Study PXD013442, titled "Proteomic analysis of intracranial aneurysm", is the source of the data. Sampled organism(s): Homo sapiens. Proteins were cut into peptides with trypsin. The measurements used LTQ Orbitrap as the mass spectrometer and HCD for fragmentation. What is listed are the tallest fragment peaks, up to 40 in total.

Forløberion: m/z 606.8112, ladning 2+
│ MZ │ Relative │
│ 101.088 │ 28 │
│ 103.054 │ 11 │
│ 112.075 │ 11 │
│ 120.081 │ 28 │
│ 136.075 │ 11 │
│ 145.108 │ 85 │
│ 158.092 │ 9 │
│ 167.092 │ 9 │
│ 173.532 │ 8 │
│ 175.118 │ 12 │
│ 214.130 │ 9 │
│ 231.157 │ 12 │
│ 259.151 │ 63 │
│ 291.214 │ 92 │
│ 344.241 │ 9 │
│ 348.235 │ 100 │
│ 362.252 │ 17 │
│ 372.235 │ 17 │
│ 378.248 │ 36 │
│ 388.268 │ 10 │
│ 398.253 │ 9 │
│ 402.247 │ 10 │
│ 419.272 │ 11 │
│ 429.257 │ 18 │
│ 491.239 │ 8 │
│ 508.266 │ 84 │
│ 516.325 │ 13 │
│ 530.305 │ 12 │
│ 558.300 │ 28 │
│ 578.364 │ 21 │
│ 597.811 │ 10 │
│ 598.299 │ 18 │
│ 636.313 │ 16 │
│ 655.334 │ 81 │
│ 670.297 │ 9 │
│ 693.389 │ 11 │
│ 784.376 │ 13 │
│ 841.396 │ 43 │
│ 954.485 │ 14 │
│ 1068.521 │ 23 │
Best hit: (itraq4)-NIGEFC(cam)GK(itraq4)
Confidence in the match: 90%
Runners-up: -
Modifications: an iTRAQ 4-plex tag on the N-terminus, carbamidomethylation on C6 and an iTRAQ 4-plex tag on K8
Formula: C47[13C]6H85N13[15N]2O15S
Cleavages seen: 7 of 7
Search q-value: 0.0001
Source protein: Complement C1r subcomponent (C1R, P00736)
Taxon: Homo sapiens
Measured neutral mass: 1211.608 Da
Assigned peaks:
120.081 imm(F)
145.108 cleaved tag
231.157 a1
259.151 b1
291.214 y1
344.241 a2
348.235 y2
372.235 b2
429.257 b3
491.239 y3-NH3
508.266 y3
530.305 a4
558.300 b4
597.811 p-H2O²⁺
598.299 p-NH3²⁺
655.334 y4
784.376 y5
841.396 y6
954.485 y7